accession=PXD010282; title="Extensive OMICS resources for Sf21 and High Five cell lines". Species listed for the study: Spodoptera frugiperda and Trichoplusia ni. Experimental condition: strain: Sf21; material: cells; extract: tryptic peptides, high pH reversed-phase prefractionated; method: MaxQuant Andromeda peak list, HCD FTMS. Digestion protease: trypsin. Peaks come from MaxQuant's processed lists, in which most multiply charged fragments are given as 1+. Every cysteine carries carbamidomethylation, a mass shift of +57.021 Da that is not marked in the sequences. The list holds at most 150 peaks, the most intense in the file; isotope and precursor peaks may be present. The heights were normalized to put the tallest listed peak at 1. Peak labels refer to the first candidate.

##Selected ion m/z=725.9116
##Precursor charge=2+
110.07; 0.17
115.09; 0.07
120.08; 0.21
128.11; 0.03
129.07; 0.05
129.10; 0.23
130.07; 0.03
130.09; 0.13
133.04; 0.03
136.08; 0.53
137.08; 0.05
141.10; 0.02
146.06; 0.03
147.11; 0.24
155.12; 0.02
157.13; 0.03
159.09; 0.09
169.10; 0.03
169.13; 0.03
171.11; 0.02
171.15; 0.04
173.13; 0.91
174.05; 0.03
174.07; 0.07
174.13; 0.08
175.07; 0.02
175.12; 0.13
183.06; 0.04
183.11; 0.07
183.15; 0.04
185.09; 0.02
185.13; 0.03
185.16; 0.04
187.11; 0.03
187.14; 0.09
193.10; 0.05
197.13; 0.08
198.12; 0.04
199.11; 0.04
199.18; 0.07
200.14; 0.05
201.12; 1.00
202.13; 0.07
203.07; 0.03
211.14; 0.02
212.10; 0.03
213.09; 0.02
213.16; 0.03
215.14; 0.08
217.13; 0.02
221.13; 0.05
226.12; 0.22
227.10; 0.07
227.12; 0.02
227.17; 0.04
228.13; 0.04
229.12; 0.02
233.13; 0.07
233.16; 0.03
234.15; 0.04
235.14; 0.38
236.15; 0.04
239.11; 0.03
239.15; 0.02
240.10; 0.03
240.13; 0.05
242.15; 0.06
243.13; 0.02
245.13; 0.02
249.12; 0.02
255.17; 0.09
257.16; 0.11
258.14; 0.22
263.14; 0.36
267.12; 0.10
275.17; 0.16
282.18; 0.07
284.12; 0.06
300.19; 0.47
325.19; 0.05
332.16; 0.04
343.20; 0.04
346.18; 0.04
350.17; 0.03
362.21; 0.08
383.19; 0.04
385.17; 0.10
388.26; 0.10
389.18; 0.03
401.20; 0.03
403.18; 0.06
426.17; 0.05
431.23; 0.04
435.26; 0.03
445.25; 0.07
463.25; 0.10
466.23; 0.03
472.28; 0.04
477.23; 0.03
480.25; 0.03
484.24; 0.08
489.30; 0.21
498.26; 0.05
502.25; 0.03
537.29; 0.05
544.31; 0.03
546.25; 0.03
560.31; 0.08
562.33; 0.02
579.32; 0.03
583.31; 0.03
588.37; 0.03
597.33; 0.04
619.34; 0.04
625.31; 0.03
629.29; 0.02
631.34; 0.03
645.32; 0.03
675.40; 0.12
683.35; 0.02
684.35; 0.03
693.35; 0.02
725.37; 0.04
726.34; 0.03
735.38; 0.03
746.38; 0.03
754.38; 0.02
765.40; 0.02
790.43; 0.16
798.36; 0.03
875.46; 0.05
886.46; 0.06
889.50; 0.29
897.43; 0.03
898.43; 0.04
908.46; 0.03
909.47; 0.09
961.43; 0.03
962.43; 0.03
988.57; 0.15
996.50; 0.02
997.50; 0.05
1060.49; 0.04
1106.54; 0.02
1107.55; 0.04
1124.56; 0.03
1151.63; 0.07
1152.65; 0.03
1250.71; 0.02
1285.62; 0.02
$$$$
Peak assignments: 147.11 [y1]; 275.17 [y2]; 388.26 [y3]; 489.30 [y4]; 588.37 [y5]; 675.40 [y6]; 790.43 [y7]; 889.50 [y8]; 988.57 [y9]; 1151.63 [y10]; 1250.71 [y11]; 201.12 [b2]; 300.19 [b3]; 463.25 [b4]; 129.10 [y1-H2O]; 130.09 [y1-NH3]; 257.16 [y2-H2O]; 258.14 [y2-NH3]; 472.28 [y4-NH3]; 183.11 [b2-H2O]; 282.18 [b3-H2O]; 544.31 [b5-H2O]; 173.13 [a2]; 435.26 [a4]; 169.10 [internal SV-H2O]; 175.07 [internal DS-CO]; 185.16 [internal IV-CO]; 187.11 [internal SV]; 187.14 [internal TI-CO]; 197.13 [internal TI-H2O]; 203.07 [internal DS]; 213.16 [internal IV]; 215.14 [internal TI]; 235.14 [internal VY-CO]; 242.15 [internal IQ]; 263.14 [internal VY]; 325.19 [internal TIQ-H2O]; 343.20 [internal TIQ]; 362.21 [internal VYV]; 401.20 [internal VVDS]; 403.18 [internal DSVT]; 477.23 [internal YVVD]; 136.08 [Imm-Y]; 137.08 [Imm-Y+i]; 174.13 [a2+i]; 202.13 [b2+i]; 236.15 [internal VY-CO+i]
Peptide call: SIVYVVDSVTIQK 99%
Modified residues: none | Monoisotopic mass: 1449.8079 Da | Share of listed intensity explained: 61% | Bond coverage: 11 of 12 | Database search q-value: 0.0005 | Protein match: Signal recognition particle receptor subunit beta (LOC118268861, A0A9R0EK65) | Stretches of unproven order: S1-I2